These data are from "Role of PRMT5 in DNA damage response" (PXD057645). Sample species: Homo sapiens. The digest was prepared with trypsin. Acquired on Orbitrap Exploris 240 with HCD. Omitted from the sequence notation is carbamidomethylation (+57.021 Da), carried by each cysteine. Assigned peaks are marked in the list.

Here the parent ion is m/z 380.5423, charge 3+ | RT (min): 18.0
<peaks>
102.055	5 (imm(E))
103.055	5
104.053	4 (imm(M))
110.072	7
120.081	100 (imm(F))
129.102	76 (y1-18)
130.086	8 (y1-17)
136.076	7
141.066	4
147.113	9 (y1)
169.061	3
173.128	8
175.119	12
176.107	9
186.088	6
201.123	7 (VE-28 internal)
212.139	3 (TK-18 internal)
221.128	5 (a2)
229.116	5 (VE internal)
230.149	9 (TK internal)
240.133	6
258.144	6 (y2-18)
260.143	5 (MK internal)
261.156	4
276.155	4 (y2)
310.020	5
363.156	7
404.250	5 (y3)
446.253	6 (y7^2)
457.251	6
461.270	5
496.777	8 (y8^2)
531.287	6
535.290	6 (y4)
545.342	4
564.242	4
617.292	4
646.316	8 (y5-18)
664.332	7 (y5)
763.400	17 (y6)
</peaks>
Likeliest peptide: FTKVEMKEK
Confidence in the match: 0.99
Alternatives: -
PTMs: none | Formula: C51H86N12O15S | Calculated mass: 1138.6056 Da | Cleavages seen: 8 of 8 | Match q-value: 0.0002 | Protein match: LINE-1 retrotransposable element ORF1 protein (L1RE1, Q9UN81) | Protein positions: 221-229 | Organism: Homo sapiens | Precursor neutral mass: 1138.605 Da